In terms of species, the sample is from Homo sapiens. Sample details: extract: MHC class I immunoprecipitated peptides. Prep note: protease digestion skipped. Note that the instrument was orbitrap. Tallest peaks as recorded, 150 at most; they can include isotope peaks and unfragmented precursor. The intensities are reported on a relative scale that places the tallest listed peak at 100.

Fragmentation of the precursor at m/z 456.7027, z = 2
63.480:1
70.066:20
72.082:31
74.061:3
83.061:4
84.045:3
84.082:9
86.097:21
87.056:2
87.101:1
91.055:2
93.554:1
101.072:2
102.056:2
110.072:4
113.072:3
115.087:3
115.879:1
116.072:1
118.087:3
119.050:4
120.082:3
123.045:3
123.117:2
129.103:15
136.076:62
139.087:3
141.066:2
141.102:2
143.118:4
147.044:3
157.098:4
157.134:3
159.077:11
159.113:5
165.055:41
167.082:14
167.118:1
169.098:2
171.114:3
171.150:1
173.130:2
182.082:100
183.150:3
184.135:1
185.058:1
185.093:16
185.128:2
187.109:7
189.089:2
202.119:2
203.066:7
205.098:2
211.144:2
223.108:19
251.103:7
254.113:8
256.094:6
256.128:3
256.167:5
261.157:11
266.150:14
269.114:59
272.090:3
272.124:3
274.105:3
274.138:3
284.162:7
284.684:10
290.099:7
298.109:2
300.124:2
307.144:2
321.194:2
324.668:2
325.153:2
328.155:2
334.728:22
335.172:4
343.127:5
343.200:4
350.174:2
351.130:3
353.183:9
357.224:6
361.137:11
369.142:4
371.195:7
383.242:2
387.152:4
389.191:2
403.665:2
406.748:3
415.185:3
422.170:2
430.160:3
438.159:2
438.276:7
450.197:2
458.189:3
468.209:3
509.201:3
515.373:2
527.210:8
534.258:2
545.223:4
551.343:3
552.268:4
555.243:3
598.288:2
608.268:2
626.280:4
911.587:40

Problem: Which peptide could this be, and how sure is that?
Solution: ASDSPSVSY
Probability: 99%

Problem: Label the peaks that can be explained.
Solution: 182.08 y1, 269.11 y2, 552.27 y5, 159.08 b2, 274.11 b3, 361.14 b4, 545.22 b6, 251.10 y2-18, 350.17 y3-18, 534.26 y5-18, 141.07 b2-18, 256.09 b3-18, 343.13 b4-18, 527.21 b6-18, 626.28 b7-18, 157.10 int SP-28, 159.11 int SV-28, 167.08 int SP-18, 169.10 int SV-18, 185.06 int SD-18, 185.09 int SP, 187.11 int SV, 203.07 int SD, 254.11 int SPS-18, 256.13 int SVS-18, 266.15 int PSV-18, 272.09 int SDS-18, 272.12 int SPS, 274.14 int SVS, 284.16 int PSV, 290.10 int SDS, 371.20 int SPSV, 387.15 int SDSP, 70.07 imm. P, 72.08 imm. V, 136.08 imm. Y

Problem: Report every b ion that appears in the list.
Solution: b2, b3, b4 and b6.